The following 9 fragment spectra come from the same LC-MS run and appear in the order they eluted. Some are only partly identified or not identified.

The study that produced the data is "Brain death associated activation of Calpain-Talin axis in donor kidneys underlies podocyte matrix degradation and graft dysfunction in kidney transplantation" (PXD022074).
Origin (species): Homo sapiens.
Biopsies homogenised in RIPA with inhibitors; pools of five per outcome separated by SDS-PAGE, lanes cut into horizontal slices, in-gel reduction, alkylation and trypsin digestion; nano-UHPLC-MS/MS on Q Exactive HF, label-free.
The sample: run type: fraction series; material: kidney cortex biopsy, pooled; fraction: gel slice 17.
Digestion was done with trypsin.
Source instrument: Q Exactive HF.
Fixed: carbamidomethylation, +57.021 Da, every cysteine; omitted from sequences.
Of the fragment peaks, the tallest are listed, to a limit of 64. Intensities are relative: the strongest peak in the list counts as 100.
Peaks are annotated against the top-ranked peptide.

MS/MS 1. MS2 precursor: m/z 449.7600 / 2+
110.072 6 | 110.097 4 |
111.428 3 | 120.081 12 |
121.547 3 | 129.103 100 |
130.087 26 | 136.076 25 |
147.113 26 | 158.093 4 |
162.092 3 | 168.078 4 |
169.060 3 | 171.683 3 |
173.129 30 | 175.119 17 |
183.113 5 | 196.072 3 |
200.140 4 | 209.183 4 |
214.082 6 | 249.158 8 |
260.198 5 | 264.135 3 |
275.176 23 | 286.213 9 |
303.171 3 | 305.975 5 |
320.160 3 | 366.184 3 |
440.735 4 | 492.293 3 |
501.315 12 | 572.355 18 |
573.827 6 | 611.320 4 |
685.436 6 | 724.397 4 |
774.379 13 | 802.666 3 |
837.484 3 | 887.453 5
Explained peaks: 175.119 y(1) +R; 501.315 y(4) +NVI; 572.355 y(5) +A; 685.436 y(6) +L; 214.082 b(2) +[Acetyl]-GN; 611.320 b(6); 724.397 b(7) +I; 158.093 y(1)-NH3; 196.072 b(2)-H2O
Interpretation: [Acetyl]-GNLANVIR
Match confidence: highly likely
Could also be: none found
PTMs: acetylation on the N-terminus
Molecular formula: C38H67N13O12
Backbone bonds with an ion: 5 of 7
Neutral mass: 897.505 Da

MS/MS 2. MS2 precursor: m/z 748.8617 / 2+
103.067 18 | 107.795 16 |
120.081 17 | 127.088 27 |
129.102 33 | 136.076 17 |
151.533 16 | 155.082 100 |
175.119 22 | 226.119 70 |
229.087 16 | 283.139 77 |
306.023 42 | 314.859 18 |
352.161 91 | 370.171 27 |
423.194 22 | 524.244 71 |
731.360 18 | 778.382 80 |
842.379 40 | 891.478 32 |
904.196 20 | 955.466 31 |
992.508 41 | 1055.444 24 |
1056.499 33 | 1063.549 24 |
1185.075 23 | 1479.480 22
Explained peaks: 175.119 y(1) +R; 842.379 y(8); 955.466 y(9) +L; 1056.499 y(10) +T; 155.082 b(2) +[Delta:H(2)C(2)]-AG; 226.119 b(3) +A; 283.139 b(4) +G; 370.171 b(5) +S; 778.382 y(8)-CH4SO; 992.508 y(10)-CH4SO; 1063.549 y(11)-CH4SO; 352.161 b(5)-H2O; 423.194 b(6)-H2O; 524.244 b(7)-H2O; 127.088 a(2); 136.076 imm Y
Interpretation: [Delta:H(2)C(2)]-AGAGSATLSM[Oxidation]AYAGAR
Match confidence: highly likely
Could also be: none found
PTMs: an acetaldehyde adduct on the N-terminus and oxidation on M10
Backbone bonds with an ion: 8 of 15
Neutral mass: 1495.709 Da

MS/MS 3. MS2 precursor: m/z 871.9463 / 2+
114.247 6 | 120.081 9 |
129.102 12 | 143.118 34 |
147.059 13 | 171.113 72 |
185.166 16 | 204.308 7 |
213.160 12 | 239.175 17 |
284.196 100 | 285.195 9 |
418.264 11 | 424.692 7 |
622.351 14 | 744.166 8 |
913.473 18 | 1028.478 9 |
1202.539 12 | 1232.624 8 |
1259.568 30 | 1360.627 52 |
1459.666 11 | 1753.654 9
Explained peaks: none
Interpretation: none found
Neutral mass: 1741.878 Da

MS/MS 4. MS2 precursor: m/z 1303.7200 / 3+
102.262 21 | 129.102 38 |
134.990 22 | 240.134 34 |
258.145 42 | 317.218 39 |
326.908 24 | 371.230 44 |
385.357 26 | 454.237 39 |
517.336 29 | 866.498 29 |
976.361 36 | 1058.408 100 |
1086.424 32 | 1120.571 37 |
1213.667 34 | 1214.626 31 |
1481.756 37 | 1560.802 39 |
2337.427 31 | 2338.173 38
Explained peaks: 317.218 y(3) +LGK; 517.336 y(5) +SI; 1120.571 y(11); 1560.802 y(16); 1213.667 y(24) 2+; 258.145 b(2) +EK; 371.230 b(3) +L; 129.102 y(1)-H2O; 240.134 b(2)-H2O
Interpretation: EKLIAPVAEEEATVPNNKITVVGVGQVGMACAISILGK as its M+3 isotope
Match confidence: about even
Could also be: none found
Neutral mass: 3908.138 Da (M+3 peak)

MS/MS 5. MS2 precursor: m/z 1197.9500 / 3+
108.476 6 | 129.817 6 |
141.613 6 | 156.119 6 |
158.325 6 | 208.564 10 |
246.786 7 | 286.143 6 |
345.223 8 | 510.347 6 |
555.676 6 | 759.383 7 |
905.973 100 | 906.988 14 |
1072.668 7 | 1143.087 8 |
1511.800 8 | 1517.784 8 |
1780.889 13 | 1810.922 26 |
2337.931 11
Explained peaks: 345.223 y(3) +AVR; 1517.784 y(13); 759.383 y(13) 2+; 1810.922 y(16) +PPV; 905.973 y(16) 2+; 1780.889 b(17); 286.143 int(VDA)
Interpretation: GPDPSSPAFRIEDANLIPPVPDDKFQDLVDAVR as its M+1 isotope
Match confidence: about even
Could also be: none found
Neutral mass: 3590.828 Da (M+1 peak)

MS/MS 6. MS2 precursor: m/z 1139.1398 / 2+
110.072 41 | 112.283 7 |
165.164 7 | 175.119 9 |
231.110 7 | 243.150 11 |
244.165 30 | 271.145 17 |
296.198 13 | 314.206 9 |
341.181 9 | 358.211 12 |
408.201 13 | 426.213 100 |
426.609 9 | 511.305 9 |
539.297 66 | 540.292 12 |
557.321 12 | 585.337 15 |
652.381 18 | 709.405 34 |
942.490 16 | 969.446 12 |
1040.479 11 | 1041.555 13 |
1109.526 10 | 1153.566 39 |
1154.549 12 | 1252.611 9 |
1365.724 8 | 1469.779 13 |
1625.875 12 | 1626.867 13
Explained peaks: 244.165 y(2) +PK; 358.211 y(3) +N; 585.337 y(6) +GGL; 942.490 y(10); 1041.555 y(11) +V; 1469.779 y(15); 1625.875 y(17) +GV; 426.213 b(3) +[Acetyl]-VFH; 539.297 b(4) +L; 652.381 b(5) +L; 709.405 b(6) +G; 341.181 y(3)-NH3; 271.145 b(2)-H2O; 408.201 b(3)-H2O; 511.305 a(4); 296.198 int(TLV-H2O); 314.206 int(TLV); 110.072 imm H; 1626.867 y(17) 13C
Interpretation: [Acetyl]-VFHLLGVDTLVVTNAAGGLNPK
Match confidence: less likely
Could also be: none found
Neutral mass: 2276.265 Da

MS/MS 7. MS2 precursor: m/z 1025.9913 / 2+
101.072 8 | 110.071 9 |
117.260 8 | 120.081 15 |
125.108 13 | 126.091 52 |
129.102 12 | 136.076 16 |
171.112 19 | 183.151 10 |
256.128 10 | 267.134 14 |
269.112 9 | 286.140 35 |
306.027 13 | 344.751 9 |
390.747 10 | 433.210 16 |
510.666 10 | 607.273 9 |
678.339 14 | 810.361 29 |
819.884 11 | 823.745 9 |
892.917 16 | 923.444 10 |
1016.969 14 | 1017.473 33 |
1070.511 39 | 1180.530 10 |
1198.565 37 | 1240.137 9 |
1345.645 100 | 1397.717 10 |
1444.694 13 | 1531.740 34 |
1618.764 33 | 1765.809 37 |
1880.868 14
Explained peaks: 267.134 y(2) +TF; 810.361 y(6); 923.444 y(7) +L; 1070.511 y(8) +F; 1198.565 y(9) +Q; 1345.645 y(10) +F; 1444.694 y(11) +V; 1531.740 y(12) +S; 1618.764 y(13) +S; 1765.809 y(14) +F; 1880.868 y(15) +D; 171.112 b(1) +[Acetyl]-K; 286.140 b(2) +D; 433.210 b(3) +F; 607.273 b(5) +SS; 1397.717 b(11); 892.917 b(14) 2+ +EEE; 269.112 b(2)-NH3; 819.884 b(13)-NH3 2+; 1016.969 precursor-H2O 2+; 1017.473 precursor-NH3 2+; 101.072 imm Q; 120.081 imm F
Interpretation: [Acetyl]-KDFSSVFQFLREEETF
Match confidence: highly likely
Could also be: none found
PTMs: acetylation on the N-terminus
Molecular formula: C95H135N21O30
Backbone bonds with an ion: 12 of 15
Neutral mass: 2049.968 Da

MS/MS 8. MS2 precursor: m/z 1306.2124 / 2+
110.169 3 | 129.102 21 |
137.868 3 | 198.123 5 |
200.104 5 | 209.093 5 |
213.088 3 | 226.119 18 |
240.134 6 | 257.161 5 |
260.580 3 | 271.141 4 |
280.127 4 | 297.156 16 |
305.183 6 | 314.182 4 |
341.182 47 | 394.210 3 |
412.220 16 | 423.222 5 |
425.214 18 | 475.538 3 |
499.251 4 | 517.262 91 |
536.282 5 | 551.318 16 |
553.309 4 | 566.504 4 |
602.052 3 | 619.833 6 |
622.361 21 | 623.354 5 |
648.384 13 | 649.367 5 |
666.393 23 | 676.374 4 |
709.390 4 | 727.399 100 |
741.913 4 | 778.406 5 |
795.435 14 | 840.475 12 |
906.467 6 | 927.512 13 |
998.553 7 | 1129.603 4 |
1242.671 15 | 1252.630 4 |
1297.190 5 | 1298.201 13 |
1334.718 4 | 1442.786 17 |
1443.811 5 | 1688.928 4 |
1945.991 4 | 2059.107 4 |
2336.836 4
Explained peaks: 305.183 y(3) +KAS; 517.262 y(5) +PD; 727.399 y(7) +PL; 840.475 y(8) +I; 927.512 y(9) +S; 998.553 y(10) +A; 1242.671 y(12) +LM; 1442.786 y(14) +SI; 1688.928 y(16) +FV; 2059.107 y(19) +LEQ; 226.119 b(2) +[Delta:H(2)C(2)]-QA; 297.156 b(3) +A; 425.214 b(4) +Q; 553.309 b(5) +K; 666.393 b(6) +L; 795.435 b(7) +E; 741.913 b(13) 2+; 499.251 y(5)-H2O; 709.390 y(7)-H2O; 209.093 b(2)-NH3; 280.127 b(3)-NH3; 536.282 b(5)-NH3; 648.384 b(6)-H2O; 649.367 b(6)-NH3; 778.406 b(7)-NH3; 906.467 b(8)-NH3; 676.374 b(12)-H2O 2+; 198.123 a(2); 200.104 int(AQ); 213.088 int(PD); 257.161 int(QK); 271.141 int(AAQ); 341.182 int(PDK); 412.220 int(PDKA); 423.222 int(PLPD); 551.318 int(PLPDK)
Interpretation: [Delta:H(2)C(2)]-QAAQKLEQFVSILMASIPLPDKAS
Match confidence: highly likely
Could also be: none found
PTMs: an acetaldehyde adduct on the N-terminus
Backbone bonds with an ion: 16 of 23
Neutral mass: 2610.410 Da

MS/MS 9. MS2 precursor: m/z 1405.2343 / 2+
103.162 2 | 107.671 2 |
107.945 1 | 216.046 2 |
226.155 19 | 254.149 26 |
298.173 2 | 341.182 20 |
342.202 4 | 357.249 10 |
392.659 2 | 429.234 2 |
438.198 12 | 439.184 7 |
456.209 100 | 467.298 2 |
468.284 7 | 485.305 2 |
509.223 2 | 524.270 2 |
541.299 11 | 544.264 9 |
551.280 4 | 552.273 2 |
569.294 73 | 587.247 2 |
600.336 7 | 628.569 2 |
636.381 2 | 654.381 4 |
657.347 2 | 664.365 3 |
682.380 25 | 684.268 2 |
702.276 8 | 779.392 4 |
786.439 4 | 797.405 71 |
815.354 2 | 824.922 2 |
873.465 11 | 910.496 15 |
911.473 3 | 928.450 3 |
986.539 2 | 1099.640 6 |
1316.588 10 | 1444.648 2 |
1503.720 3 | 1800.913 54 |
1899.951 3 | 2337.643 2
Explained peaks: 357.249 y(3) +PLK; 485.305 y(4) +Q; 600.336 y(5) +D; 786.439 y(7) +SV; 873.465 y(8) +S; 986.539 y(9) +L; 1099.640 y(10) +L; 1503.720 y(13) +CED; 1800.913 y(16) +PSL; 1899.951 y(17) +V; 254.149 b(2) +[Delta:H(2)C(2)]-NL; 341.182 b(3) +S; 456.209 b(4) +D; 569.294 b(5) +L; 682.380 b(6) +I; 797.405 b(7) +D; 910.496 b(8) +L; 467.298 y(4)-H2O; 468.284 y(4)-NH3; 438.198 b(4)-H2O; 439.184 b(4)-NH3; 551.280 b(5)-H2O; 552.273 b(5)-NH3; 664.365 b(6)-H2O; 779.392 b(7)-H2O; 226.155 a(2); 541.299 a(5); 654.381 a(6); 342.202 int(DLI); 429.234 int(LSDL); 587.247 int(PSLCE); 702.276 int(PSLCED)
Interpretation: [Delta:H(2)C(2)]-NLSDLIDLVPSLCEDLLSSVDQPLK
Match confidence: highly likely
Could also be: none found
PTMs: an acetaldehyde adduct on the N-terminus
Backbone bonds with an ion: 16 of 24
Neutral mass: 2808.454 Da